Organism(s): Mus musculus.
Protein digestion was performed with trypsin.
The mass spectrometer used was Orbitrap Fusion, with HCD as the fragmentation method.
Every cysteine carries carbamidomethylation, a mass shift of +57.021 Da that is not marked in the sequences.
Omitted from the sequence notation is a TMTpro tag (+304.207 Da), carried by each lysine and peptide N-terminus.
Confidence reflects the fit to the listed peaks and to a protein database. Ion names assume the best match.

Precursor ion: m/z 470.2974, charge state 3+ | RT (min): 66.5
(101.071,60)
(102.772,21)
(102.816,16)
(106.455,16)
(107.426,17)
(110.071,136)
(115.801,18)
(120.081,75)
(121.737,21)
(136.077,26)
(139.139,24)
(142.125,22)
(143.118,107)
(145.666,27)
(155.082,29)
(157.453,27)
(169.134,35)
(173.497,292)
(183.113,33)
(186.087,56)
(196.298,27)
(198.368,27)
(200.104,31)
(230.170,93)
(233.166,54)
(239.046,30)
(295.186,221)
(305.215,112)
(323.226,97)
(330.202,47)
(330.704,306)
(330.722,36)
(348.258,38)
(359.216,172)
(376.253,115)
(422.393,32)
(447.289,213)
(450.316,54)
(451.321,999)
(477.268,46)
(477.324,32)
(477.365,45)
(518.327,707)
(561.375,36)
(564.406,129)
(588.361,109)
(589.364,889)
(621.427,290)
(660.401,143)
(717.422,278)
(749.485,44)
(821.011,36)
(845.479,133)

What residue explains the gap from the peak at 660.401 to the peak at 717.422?
gap=57.021; residue=glycine (G); residue mass=57.021

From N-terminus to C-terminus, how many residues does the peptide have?
The peptide has 10 residues.

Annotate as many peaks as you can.
GAG internal 186.087; AAG internal 200.104; tag ion 305.215; a1 348.258; b1 376.253; b2 447.289; y1 451.321; b3 518.327; y2 564.406; b4 589.364; y3 621.427; b5 660.401; b6 717.422; y5 749.485; b8 845.479

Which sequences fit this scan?
AAAAAGAGLK
Conf.: almost certain, 99%

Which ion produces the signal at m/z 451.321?
Ion: y1. m/z: 451.321. Corresponds to the last residue (K), charge 1+.

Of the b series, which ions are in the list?
b1, b2, b3, b4, b5, b6 and b8.